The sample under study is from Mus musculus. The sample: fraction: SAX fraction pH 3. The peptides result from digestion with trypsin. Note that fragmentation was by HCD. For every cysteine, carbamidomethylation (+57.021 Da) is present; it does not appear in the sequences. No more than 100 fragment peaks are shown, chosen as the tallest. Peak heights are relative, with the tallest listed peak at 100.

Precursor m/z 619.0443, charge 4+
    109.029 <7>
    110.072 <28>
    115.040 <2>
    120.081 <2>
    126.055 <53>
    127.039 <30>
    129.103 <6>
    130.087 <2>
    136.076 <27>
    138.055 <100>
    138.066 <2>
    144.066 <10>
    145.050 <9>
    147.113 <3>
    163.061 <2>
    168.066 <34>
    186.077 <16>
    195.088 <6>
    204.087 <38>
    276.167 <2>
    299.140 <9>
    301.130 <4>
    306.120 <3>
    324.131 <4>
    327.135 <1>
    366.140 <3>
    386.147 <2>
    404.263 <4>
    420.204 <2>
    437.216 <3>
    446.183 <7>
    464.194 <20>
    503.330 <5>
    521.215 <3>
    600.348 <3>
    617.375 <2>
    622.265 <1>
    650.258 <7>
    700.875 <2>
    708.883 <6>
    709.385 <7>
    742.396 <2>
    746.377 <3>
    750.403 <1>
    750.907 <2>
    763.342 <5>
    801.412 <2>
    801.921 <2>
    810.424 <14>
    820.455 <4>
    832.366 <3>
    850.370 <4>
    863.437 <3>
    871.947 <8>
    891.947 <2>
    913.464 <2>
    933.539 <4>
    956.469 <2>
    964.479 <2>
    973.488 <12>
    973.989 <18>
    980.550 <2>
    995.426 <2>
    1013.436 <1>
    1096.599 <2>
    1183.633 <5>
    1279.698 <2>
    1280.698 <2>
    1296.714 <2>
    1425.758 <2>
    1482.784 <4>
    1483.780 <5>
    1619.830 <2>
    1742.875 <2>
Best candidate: YYHGELSYLN(HexNAc2Hex2)VTRK, 90%
Modifications: an N-glycan of composition HexNAc2Hex2 on N10
Chemical formula: C108H165N23O43
Backbone bonds with an ion: 11 of 13
Precursor neutral mass: 2472.148 Da
Order taken from the database: T12-R13
Peak identities:
HexNAc fragment 138.055
HexNAc 204.087
HexNAc-2H2O 168.066
imm(H) 110.072
imm(Y) 136.076
b3 464.194
Y1++ iso1 973.989
HexNAc-H2O 186.077
Y1++ 973.488
HexNAc fragment 144.066
a2 299.140
Y0++ 871.947
b5 650.258
b3-H2O 446.183
y12++ iso1 709.385
int HG 195.088
y12++ 708.883
y1-H2O 129.103
y4 503.330
b6 763.342
y3 404.263
int HGE 324.131
int YH 301.130
b7 850.370
b7-H2O 832.366
HexHexNAc 366.140
int HGE-H2O 306.120
y1 147.113
int HGEL 437.216
b4 521.215
y5-NH3 600.348
Y0 1742.875
y11 iso1 1280.698
y5 617.375
b8-H2O 995.426
y1-NH3 130.087
y8 980.550
y11 1279.698
b2 327.135
b8 1013.436
a5 622.265